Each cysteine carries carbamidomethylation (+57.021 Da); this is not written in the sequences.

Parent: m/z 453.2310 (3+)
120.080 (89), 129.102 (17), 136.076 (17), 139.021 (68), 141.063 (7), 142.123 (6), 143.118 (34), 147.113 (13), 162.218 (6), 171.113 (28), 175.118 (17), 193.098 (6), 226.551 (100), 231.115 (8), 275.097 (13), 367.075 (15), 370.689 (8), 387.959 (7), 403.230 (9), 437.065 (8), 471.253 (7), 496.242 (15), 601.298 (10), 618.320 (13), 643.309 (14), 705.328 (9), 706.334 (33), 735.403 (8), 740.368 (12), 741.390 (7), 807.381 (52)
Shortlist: {"KLDNFPFGYEK": "high, 99%"}
Formula: C65H92N14O18 | Monoisotopic mass: 1356.6714 Da | Mass error: -0.2 ppm | Intensity explained: 33% | Cleavages seen: 5 of 10 | Precursor neutral mass: 1356.671 Da | Order taken from the database: K1-N4, G8-E10
Annotation: 147.113 (y1) | 496.242 (y4) | 643.309 (y5) | 740.368 (y6) | 370.689 (y6^2) | 471.253 (b4) | 618.320 (b5) | 129.102 (y1-H2O) | 601.298 (b5-NH3) | 120.080 (immonium F) | 136.076 (immonium Y)

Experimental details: The sample is from Arabidopsis thaliana. The study asks how root TGA1 and TGA4 transcription factors integrate shoot-derived nitrogen deficiency signals (CEPD1, CEPD2, CEPDL2) and sufficiency signals (GrxS1-S8) to regulate high-affinity nitrate uptake in Arabidopsis. Proteolytic enzyme: trypsin. Fragmentation: HCD; instrument: Orbitrap Exploris 480.